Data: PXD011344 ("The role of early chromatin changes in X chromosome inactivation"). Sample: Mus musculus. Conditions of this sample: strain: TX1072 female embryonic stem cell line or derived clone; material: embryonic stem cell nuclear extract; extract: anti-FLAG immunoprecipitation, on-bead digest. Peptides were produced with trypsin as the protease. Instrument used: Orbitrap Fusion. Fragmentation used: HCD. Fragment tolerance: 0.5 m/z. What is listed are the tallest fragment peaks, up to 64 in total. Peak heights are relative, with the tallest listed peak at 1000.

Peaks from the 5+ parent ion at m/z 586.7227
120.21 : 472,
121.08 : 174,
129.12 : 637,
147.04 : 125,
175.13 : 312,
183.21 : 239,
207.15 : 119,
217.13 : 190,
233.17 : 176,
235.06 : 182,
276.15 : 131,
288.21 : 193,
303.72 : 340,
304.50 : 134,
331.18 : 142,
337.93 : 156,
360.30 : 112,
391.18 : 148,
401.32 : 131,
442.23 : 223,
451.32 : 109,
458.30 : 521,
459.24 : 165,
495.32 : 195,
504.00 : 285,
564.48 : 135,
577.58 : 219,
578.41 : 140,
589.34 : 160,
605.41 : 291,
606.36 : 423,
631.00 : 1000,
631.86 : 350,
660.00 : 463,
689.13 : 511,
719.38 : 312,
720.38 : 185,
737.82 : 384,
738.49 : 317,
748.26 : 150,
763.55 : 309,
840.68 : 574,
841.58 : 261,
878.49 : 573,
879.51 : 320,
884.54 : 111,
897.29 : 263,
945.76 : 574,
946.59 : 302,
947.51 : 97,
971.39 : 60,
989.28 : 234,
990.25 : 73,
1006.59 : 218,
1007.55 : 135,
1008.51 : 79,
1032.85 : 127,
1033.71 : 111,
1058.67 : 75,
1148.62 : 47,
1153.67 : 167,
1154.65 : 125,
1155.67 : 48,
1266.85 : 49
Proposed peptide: SKDFQLFSSPLGKDLLFKDSAFGLLR
Confidence: 99%
Mods: none
Calculated monoisotopic mass: 2928.5749 Da
Intensity explained: 65%
Bonds covered: 19 of 25
From protein: Serotransferrin (Tf, Q921I1)
Position in protein: 298-323
Precursor neutral mass: 2928.577 Da
Stretches of unproven order: S1-D3, F4-Q5, G12-K13, D14-L15, S20-A21
Annotated peaks: 631.00 is y17+++ | 840.68 is y15++ | 945.76 is y17++ | 878.49 is y8 | 458.30 is y4 | 689.13 is y19+++ | 120.21 is imm. F | 660.00 is y18+++ | 606.36 is b5 | 737.82 is y20+++ | 879.51 is y8 isotope | 175.13 is y1 | 719.38 is b6 | 763.55 is y7 | 605.41 is y5 | 504.00 is y9++ | 897.29 is y16++ | 989.28 is y18++ | 577.58 is y10++ | 1006.59 is y9 | 288.21 is y2 | 720.38 is b6 isotope | 1153.67 is y10 | 459.24 is y4 isotope | 589.34 is b5-NH3 | 748.26 is y13++ | 331.18 is b3 | 1007.55 is y9 isotope | 401.32 is y3 | 1032.85 is y19++ | 1154.65 is y10 isotope | 360.30 is b6++ | 1266.85 is y11